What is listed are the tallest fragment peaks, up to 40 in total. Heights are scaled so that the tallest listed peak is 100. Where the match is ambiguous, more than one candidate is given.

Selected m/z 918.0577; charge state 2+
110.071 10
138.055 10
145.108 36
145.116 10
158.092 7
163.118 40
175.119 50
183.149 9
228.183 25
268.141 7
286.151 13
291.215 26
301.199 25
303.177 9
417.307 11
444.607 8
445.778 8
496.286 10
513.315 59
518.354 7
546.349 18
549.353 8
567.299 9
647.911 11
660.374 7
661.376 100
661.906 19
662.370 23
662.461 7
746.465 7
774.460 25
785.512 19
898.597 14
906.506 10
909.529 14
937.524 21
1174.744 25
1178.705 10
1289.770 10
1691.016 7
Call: (+144.10)-K(+144.10)EDLYLK(+144.10)PIQR
Confidence: confident
Modified residues: an iTRAQ 4-plex tag on the N-terminus, an iTRAQ 4-plex tag on K1 and an iTRAQ 4-plex tag on K7 | Calculated mass: 1834.1042 Da | Precursor error: -1.8 ppm | Source protein: Elongation factor 2 (EEF2, P13639) | Position in protein: 439-449 | Organism: Homo sapiens | Precursor neutral mass: 1834.101 Da
What each peak is: y1-NH3+ (158.092) | y1+ (175.119) | y2-NH3+ (286.151) | y2+ (303.177) | b1+ (417.307) | y4-NH3+ (496.286) | y4+ (513.315) | a2+ (518.354) | b2+ (546.349) | internal YLK(+144.10) (549.353) | b3+ (661.376) | b7++ (661.906) | a4+ (746.465) | b4+ (774.460) | y5+ (785.512) | y6+ (898.597) | a5+ (909.529) | b5+ (937.524) | y8+ (1174.744) | y9+ (1289.770)

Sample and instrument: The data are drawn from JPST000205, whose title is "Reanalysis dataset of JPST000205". Material from Homo sapiens was analysed. The sample: strain: HCT116; material: cells; health: colorectal cancer; itraq mix: metastatic clone (116, 117) vs non-metastatic parent clone (114, 115). The sample was digested using trypsin. Tandem mass spectra were obtained on LTQ Orbitrap Velos.